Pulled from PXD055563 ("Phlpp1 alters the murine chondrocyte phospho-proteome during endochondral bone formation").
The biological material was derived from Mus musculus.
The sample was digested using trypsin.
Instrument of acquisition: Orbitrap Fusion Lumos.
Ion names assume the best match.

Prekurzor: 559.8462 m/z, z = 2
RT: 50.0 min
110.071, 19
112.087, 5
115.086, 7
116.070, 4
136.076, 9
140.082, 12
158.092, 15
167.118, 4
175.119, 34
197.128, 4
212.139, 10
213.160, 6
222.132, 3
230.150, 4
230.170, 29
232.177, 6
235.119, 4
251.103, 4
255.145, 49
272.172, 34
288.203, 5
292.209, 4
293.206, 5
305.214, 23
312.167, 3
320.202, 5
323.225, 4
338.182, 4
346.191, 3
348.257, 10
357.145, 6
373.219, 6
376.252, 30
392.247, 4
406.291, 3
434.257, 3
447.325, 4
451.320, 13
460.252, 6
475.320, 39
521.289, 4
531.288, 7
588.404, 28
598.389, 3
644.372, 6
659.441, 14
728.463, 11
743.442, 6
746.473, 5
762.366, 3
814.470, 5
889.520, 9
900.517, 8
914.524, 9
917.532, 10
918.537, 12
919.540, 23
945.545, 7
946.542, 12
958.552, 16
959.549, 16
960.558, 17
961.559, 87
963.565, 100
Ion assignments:
imm. R-NH3: 112.087
y_1-NH3: 158.092
y_1: 175.119
y_2-NH3: 255.145
y_2: 272.172
intact tag: 305.214
a_1: 348.257
y_3: 373.219
b_1: 376.252
a_2: 447.325
y_4: 460.252
b_2: 475.320
y_5: 531.288
b_3: 588.404
y_6: 644.372
b_4: 659.441
b_5-H2O: 728.463
y_7: 743.442
b_5: 746.473
Suggested sequence: [+304.2071]-AVLASTPR
Assignment confidence: very strong, 99%
Chemical formula: C43[13C]7H88N12[15N]2O14; Error: -0.1 ppm; Intensity explained: 39%; Bonds covered: 7 of 7; Species: Mus musculus